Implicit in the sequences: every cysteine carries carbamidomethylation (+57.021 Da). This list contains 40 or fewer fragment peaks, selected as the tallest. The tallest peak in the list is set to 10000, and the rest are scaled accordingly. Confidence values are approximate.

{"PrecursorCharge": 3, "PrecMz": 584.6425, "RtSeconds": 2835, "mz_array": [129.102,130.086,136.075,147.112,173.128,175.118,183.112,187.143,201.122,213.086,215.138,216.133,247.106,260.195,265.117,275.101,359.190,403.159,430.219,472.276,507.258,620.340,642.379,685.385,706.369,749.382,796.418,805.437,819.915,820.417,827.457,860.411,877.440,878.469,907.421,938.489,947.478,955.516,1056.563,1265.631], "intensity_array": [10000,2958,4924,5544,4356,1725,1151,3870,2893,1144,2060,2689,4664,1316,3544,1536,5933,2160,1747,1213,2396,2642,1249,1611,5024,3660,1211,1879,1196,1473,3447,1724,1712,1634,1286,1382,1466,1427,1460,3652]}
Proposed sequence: ISASKPSFEVGSSSQIK
Posterior probability: 99%
PTMs: none
Elemental formula: C76H126N20O27
Mass error: -2.5 ppm
Bonds covered: 8 of 16
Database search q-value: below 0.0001
Source protein: Anamorsin (CIAPIN1, A0A671WKT7)
Residues: 157-173
Organism: Sparus aurata
Observed mass: 1750.906 Da
Assigned peaks:
* 129.102 = y1-H2O
* 359.190 = b4
* 147.112 = y1
* 706.369 = y7
* 173.128 = a2
* 1265.631 = y12
* 130.086 = y1-NH3
* 201.122 = b2
* 805.437 = y8
* 820.417 = y16++ isotope
* 947.478 = b9
* 260.195 = y2
* 819.915 = y16++
* 183.112 = b2-H2O
Likely interfering peptide: ITQGQGLLPDK (2+), giving b2 215.138, y4 472.276, y6 642.379, y8 827.457, y9 955.516, y10 1056.563

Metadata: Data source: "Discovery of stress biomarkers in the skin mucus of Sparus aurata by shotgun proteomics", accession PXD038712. Organism(s): Sparus aurata. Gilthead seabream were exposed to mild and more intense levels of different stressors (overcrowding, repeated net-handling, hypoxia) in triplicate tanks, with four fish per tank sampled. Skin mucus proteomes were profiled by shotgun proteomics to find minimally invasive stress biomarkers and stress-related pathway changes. Sample conditions: material: skin mucus; treatment: hypoxia. Digestion enzyme: trypsin. Mass spectrometer used: Q Exactive.